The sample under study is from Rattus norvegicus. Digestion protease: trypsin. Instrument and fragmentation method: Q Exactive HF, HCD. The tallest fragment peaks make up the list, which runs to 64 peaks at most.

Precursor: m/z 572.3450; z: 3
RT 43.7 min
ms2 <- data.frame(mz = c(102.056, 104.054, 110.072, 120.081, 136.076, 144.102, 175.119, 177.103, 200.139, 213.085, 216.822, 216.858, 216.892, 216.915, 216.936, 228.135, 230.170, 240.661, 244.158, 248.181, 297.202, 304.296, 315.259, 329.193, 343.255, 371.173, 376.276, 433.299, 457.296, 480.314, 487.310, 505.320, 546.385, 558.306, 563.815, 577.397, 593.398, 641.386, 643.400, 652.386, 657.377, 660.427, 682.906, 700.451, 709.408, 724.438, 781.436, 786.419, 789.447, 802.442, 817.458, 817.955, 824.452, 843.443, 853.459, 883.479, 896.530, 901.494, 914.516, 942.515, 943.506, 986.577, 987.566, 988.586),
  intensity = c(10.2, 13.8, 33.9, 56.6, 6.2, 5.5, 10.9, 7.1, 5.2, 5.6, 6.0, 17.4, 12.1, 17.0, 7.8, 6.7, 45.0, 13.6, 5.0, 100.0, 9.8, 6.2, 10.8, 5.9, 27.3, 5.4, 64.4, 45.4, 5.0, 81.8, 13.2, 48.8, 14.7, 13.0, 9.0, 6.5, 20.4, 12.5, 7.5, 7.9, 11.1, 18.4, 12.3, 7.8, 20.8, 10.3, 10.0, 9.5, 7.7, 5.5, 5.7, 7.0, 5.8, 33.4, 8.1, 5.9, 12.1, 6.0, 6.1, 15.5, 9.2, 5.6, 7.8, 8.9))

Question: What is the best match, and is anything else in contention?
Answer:
1. [TMT6plex]-AEQVEGVINLGK[TMT6plex] (99%)

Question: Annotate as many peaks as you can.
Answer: 376.276 is y1 | 433.299 is y2 | 546.385 is y3 | 660.427 is y4 | 643.400 is y10++ | 558.306 is b3 | 657.377 is b4 | 786.419 is b5 | 843.443 is b6 | 942.515 is b7 | 914.516 is a7 | 102.056 is immonium E | 230.170 is intact tag

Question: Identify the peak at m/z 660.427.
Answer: The ion y4 gives the peak at m/z 660.427; it corresponds to the last 4 residues (NLGK), charge 1+.

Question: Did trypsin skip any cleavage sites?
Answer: No.